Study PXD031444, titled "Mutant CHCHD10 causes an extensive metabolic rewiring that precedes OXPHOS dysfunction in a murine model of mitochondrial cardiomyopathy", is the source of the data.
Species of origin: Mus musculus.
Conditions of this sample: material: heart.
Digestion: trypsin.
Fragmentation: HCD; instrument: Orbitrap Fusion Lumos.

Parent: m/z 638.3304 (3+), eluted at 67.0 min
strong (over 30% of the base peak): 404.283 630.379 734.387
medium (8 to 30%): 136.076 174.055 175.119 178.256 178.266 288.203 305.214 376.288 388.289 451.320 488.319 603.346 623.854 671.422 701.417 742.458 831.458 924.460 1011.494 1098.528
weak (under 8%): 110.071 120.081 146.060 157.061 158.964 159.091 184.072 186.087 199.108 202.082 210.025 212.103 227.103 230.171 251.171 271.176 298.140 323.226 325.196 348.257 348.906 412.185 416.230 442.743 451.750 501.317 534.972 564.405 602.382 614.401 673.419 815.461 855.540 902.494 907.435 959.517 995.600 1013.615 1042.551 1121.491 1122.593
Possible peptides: {"[TMTpro]-VPEANSSW[Trp->Kynurenin]MDTVIR": "90%"}
Mods: a TMTpro tag on the N-terminus and oxidation to kynurenine on W8
Chemical formula: C76[13C]7H134N20[15N]2O27S
Intensity explained: 60%
Cleavages seen: 11 of 13
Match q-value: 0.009
Protein match: Dihydrolipoyllysine-residue acetyltransferase component of pyruvate dehydrogenase complex, mitochondrial (Dlat, Q8BMF4)
Species: Mus musculus
Measured neutral mass: 1911.969 Da
Order not shown by the fragments: P2-E3, T11-V12
Annotation: 159.091 imm. W | 175.119 y1 | 184.072 internal-NS-H2O | 186.087 internal-AN | 199.108 internal-PE-CO | 202.082 internal-NS | 227.103 internal-PE | 271.176 y2-NH3 | 288.203 y2 | 298.140 internal-PEA | 305.214 whole tag | 376.288 a1 | 404.283 b1 | 412.185 internal-PEAN | 488.319 y4 | 602.382 a3 | 603.346 y5 | 630.379 b3 | 673.419 a4 | 701.417 b4 | 734.387 y6 | 815.461 b5 | 902.494 b6 | 907.435 y7-NH3 | 924.460 y7 | 1011.494 y8 | 1098.528 y9